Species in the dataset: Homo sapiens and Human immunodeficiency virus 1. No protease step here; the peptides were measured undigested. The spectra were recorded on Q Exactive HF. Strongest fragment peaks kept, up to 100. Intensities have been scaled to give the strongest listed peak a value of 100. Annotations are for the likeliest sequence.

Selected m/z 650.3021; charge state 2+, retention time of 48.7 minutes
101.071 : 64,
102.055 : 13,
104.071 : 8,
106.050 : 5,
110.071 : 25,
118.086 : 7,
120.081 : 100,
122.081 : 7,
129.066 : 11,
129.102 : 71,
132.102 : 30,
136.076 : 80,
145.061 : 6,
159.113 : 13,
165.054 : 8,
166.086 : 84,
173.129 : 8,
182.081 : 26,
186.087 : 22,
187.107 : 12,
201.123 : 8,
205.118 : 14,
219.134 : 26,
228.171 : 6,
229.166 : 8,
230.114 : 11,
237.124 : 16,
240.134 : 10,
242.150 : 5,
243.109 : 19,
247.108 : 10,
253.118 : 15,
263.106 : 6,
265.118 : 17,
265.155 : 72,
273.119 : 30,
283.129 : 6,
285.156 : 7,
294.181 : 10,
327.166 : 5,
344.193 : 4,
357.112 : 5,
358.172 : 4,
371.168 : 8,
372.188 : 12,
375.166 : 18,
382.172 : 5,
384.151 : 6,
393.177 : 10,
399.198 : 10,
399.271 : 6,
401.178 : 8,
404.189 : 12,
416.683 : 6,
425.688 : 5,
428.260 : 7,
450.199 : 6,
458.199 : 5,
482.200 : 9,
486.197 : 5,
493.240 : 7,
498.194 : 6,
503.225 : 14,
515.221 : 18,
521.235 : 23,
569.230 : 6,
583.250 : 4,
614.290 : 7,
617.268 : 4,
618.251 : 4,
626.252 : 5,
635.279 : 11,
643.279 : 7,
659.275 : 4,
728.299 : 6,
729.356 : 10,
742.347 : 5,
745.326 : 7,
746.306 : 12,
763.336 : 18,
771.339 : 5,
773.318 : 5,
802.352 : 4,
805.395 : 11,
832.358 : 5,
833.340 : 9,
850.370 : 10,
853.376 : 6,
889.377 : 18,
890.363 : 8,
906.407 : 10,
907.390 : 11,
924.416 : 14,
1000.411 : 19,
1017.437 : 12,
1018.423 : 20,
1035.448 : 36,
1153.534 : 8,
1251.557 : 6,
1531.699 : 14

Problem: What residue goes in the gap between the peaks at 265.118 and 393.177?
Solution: The step is 128.059; glutamine (Q) has residue mass 128.059 and matches it.

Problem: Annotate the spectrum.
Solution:
y1 +F	166.086
y2 +V	265.155
b2 +YT	265.118
b3 +Q	393.177
b4 +G	450.199
b5 +A	521.235
b6 +N	635.279
b7 +Q	763.336
b8 +S	850.370
b9 +G	907.390
b10 +Q	1035.448
b2-18	247.108
b3-18	375.166
b5-18	503.225
b6-18	617.268
b6-17	618.251
b7-18	745.326
b7-17	746.306
b8-18	832.358
b8-17	833.340
b9-18	889.377
b9-17	890.363
b10-18	1017.437
b10-17	1018.423
a2	237.124
a5	493.240
internal GA	129.066
internal SG	145.061
internal QG	186.087
internal TQ	230.114
internal NQ	243.109
internal QSG	273.119
internal GQV	285.156
internal TQGA	358.172
internal QGAN	371.168
internal SGQV	372.188
internal ANQS	401.178
imm(Q)	101.071
imm(F)	120.081
imm(Y)	136.076

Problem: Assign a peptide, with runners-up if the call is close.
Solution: YTQGANQSGQVF, 99%

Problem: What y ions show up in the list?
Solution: y1 and y2.

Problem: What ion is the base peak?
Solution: m/z 120.081 = imm(F); the immonium ion of phenylalanine.